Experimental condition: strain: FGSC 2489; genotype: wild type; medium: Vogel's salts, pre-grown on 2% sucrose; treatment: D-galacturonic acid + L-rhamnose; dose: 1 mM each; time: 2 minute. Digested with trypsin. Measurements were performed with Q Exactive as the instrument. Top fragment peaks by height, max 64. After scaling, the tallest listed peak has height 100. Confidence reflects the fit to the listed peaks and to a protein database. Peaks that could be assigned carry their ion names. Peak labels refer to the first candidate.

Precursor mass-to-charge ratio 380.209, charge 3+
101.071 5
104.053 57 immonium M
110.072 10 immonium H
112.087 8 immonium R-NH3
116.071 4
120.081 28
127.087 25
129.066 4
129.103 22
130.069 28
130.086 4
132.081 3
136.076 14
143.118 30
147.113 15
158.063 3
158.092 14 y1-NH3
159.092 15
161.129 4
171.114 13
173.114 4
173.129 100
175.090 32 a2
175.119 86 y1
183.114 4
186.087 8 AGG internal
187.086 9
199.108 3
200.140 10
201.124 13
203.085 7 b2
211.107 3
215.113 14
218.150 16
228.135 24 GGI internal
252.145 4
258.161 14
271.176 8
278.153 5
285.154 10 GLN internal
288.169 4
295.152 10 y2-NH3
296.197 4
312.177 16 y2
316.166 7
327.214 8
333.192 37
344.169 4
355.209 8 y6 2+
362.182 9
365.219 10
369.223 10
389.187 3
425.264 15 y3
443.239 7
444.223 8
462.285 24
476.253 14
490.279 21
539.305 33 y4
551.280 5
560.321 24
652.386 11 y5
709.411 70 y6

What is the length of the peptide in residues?
Residues: 11.

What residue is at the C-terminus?
R (arginine).

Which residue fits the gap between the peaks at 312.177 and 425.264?
Taking the difference yields 113.087, in agreement with leucine or isoleucine (L/I), residue mass 113.084.

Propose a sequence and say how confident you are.
MAGGIGLNIHR 0.99